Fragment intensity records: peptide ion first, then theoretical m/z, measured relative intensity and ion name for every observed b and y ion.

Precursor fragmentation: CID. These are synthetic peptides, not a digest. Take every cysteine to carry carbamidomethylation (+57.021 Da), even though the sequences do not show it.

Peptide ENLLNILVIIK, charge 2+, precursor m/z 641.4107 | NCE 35
244.093 17 b2
260.197 18 y2
293.220 2 y5(2+)
357.177 19 b3
373.281 44 y3
463.326 6 y8(2+)
470.261 10 b4
472.349 48 y4
519.868 9 y9(2+)
584.304 17 b5
585.433 96 y5
697.388 7 b6
698.517 62 y6
810.472 9 b7
812.560 100 y7
909.540 11 b8
925.644 57 y8
1022.624 13 b9
1038.729 22 y9
1135.708 15 b10
1152.771 2 y10

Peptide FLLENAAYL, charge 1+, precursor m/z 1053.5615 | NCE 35
366.202 1 y3
374.244 1 b3
437.239 1 y4
503.286 4 b4
551.282 3 y5
617.329 6 b5
680.325 7 y6
688.366 17 b6
759.404 41 b7
793.409 9 y7
906.493 4 y8
922.467 100 b8

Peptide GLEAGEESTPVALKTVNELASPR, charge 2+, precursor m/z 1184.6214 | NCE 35
359.204 2 y3
371.193 1 b4
428.214 1 b5
430.241 4 y4
543.325 11 y5
557.257 3 b6
672.367 4 y6
686.299 3 b7
691.862 1 b14(2+)
699.409 1 y13(2+)
742.386 1 b15(2+)
747.936 6 y14(2+)
773.331 2 b8
786.410 22 y7
798.459 4 y15(2+)
841.975 7 y16(2+)
874.379 5 b9
885.479 12 y8
906.497 14 y17(2+)
971.018 3 y18(2+)
971.432 2 b10
986.527 46 y9
999.529 12 y19(2+)
1035.047 27 y20(2+)
1070.500 3 b11
1097.566 4 b22(2+)
1099.569 12 y21(2+)
1114.621 35 y10
1141.537 3 b12
1156.111 3 y22(2+)
1227.706 26 y11
1254.621 4 b13
1298.743 31 y12
1382.716 3 b14
1397.811 4 y13
1483.764 5 b15
1494.864 100 y14
1582.832 9 b16
1595.911 13 y15
1682.944 15 y16
1696.875 2 b17
1811.986 6 y17
1825.918 4 b18
1939.002 2 b19
1941.029 2 y18
1998.050 2 y19

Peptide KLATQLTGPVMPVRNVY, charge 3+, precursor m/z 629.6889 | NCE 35
182.081 3 y1
207.639 1 b4(2+)
242.186 1 b2
276.150 1 y4(2+)
281.150 1 y2
313.223 1 b3
325.685 1 y5(2+)
328.211 1 b6(2+)
374.211 32 y6(2+)
378.734 1 b7(2+)
395.193 1 y3
407.245 1 b8(2+)
414.271 3 b4
439.731 10 y7(2+)
455.771 2 b9(2+)
489.265 1 y8(2+)
505.306 16 b10(2+)
537.792 7 y9(2+)
542.330 2 b5
551.294 3 y4
566.303 9 y10(2+)
570.826 36 b11(2+)
616.826 2 y11(2+)
619.352 1 b12(2+)
650.362 3 y5
655.414 3 b6
668.886 2 b13(2+)
673.368 2 y12(2+)
737.398 1 y13(2+)
746.937 1 b14(2+)
747.415 83 y6
756.461 4 b7
787.922 1 y14(2+)
803.958 16 b15(2+)
813.483 6 b8
823.440 1 y15(2+)
853.493 100 b16(2+)
878.455 13 y7
910.536 1 b9
977.524 1 y8
1009.604 13 b10
1074.576 1 y9
1131.598 1 y10
1140.645 10 b11
1232.646 1 y11
1237.697 1 b12

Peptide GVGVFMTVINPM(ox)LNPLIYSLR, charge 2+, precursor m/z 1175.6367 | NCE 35
375.235 3 y3
460.255 2 b5
538.298 20 y4
591.296 3 b6
618.344 2 y10(2+)
651.382 9 y5
666.871 2 y11(2+)
692.344 3 b7
764.466 5 y6
780.434 3 y13(2+)
791.412 7 b8
829.969 4 y14(2+)
861.519 31 y7
880.492 2 y15(2+)
904.496 12 b9
946.013 5 y16(2+)
975.562 20 y8
1018.539 17 b10
1019.547 7 y17(2+)
1088.646 8 y9
1097.592 5 y19(2+)
1115.592 6 b11
1147.126 13 y20(2+)
1235.682 6 y10
1262.627 5 b12
1332.734 100 y11
1375.711 9 b13
1446.777 63 y12
1489.754 14 b14
1559.861 42 y13
1586.807 1 b15
1658.930 10 y14
1699.891 5 b16
1759.978 9 y15
1812.975 16 b17
1891.018 3 y16
1976.038 5 b18

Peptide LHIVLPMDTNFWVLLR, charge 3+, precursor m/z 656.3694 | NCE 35
201.147 1 y3(2+)
232.155 1 b4(2+)
250.681 2 y4(2+)
251.150 10 b2
288.203 28 y2
337.223 4 b6(2+)
343.721 8 y5(2+)
364.234 8 b3
401.287 43 y3
402.744 1 b7(2+)
417.255 11 y6(2+)
460.257 8 b8(2+)
463.303 8 b4
474.277 4 y7(2+)
500.355 57 y4
510.781 21 b9(2+)
567.802 38 b10(2+)
576.387 20 b5
582.314 13 y9(2+)
641.337 100 b11(2+)
647.834 61 y10(2+)
673.440 4 b6
686.435 80 y5
696.361 26 y11(2+)
734.376 21 b12(2+)
752.903 3 y12(2+)
783.911 80 b13(2+)
802.437 5 y13(2+)
804.480 19 b7
833.503 38 y6
840.453 85 b14(2+)
858.979 3 y14(2+)
896.995 20 b15(2+)
927.508 6 y15(2+)
947.546 8 y7
1020.555 5 b9
1048.594 7 y8
1134.598 9 b10
1163.621 5 y9
1281.666 1 b11

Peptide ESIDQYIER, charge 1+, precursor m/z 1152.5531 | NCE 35
330.166 1 b3
417.246 1 y3
445.193 1 b4
573.251 1 b5
580.309 3 y4
708.367 100 y5
736.315 1 b6
823.394 3 y6
849.399 1 b7
936.479 2 y7
978.441 1 b8
1023.511 20 y8

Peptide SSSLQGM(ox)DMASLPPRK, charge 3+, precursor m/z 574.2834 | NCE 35
175.071 3 b2
249.163 2 y4(2+)
262.103 3 b3
303.214 1 y2
305.705 1 y5(2+)
349.221 1 y6(2+)
375.187 7 b4
384.740 1 y7(2+)
400.267 2 y3
497.319 12 y4
503.246 18 b5
507.774 12 y9(2+)
560.267 6 b6
581.291 2 y10(2+)
609.802 100 y11(2+)
610.404 15 y5
673.831 79 y12(2+)
697.436 2 y6
707.303 3 b7
730.373 32 y13(2+)
768.473 9 y7
773.889 76 y14(2+)
787.869 3 b15(2+)
817.405 4 y15(2+)
822.330 4 b8
899.513 1 y8
953.370 1 b9
1024.407 1 b10
1111.439 1 b11
1224.524 1 b12

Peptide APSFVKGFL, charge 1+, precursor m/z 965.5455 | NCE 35
279.170 1 y2
336.192 1 y3
403.198 9 b4
464.287 24 y4
502.266 29 b5
563.355 7 y5
630.361 28 b6
687.382 23 b7
710.424 10 y6
797.456 10 y7
834.451 100 b8
894.508 2 y8

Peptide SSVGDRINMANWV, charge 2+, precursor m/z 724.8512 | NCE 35
274.140 2 b3
304.166 11 y2
331.161 1 b4
358.190 1 b7(2+)
415.212 1 b8(2+)
418.208 5 y3
446.188 1 b5
480.732 1 b9(2+)
489.246 6 y4
502.261 1 y8(2+)
516.251 1 b10(2+)
559.774 5 y9(2+)
573.272 7 b11(2+)
588.285 4 y10(2+)
602.289 8 b6
620.286 10 y5
637.819 7 y11(2+)
666.312 100 b12(2+)
681.335 4 y12(2+)
715.373 57 b7
734.329 2 y6
829.416 10 b8
847.413 4 y7
960.457 23 b9
1003.514 2 y8
1031.494 24 b10
1118.541 2 y9
1145.537 32 b11
1175.563 3 y10
1274.631 1 y11
1331.616 1 b12
1361.663 1 y12